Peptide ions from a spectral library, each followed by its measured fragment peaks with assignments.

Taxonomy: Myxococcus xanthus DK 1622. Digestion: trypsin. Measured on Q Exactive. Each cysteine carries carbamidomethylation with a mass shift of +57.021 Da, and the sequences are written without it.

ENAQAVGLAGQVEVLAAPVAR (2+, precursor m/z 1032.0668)
169.13 9 int(PV-CO)
175.12 21 y1+
187.14 7
197.13 35 int(PV)
200.10 16 int(AQ)
215.14 7
244.09 6 b2+
244.17 18
246.16 6 y2+
297.12 25 b3-H2O+
314.14 13 int(NAQ)
344.20 47
425.18 15 b4-H2O+
442.28 56 y4+
443.27 32
496.22 25 b5-H2O+
497.21 15 b5-NH3+
513.32 28 y5+
514.23 23 b5+
584.35 25 y6+
596.27 16 b6-NH3+
613.29 8 b6+
628.35 13
629.33 15
639.38 9
652.30 6 b7-H2O+
697.43 16 y7+
796.50 9 y8+
805.37 15
925.54 23 y9+
1024.62 20 y10+
1152.67 15 y11+
1209.69 74 y12+
1280.73 57 y13+
1393.82 17 y14+
1435.70 8
1450.84 100 y15+
1549.91 35 y16+
1620.93 9 y17+
1621.92 17
Confidence: high